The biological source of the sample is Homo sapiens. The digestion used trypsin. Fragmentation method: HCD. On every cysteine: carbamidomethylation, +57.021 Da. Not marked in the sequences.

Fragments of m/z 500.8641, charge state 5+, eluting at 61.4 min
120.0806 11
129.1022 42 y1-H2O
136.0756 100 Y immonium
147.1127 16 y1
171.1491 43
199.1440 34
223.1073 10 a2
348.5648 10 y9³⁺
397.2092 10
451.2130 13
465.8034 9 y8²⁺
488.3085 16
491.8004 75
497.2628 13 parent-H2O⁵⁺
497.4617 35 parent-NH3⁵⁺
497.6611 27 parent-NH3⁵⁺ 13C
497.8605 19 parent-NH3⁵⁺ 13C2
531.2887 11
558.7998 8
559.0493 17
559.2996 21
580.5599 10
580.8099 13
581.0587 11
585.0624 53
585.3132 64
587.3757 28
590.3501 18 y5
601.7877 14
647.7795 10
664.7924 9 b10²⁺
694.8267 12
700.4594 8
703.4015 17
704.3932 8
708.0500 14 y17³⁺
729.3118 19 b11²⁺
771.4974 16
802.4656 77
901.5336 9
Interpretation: YSQKEDRYEEEIKVLSDKLK - probable, 90%
Mods: none
Theoretical neutral mass: 2499.2857 Da
Error: -0.6 ppm
Backbone bonds with an ion: 6 of 19
Taxon: Homo sapiens
Neutral mass: 2499.284 Da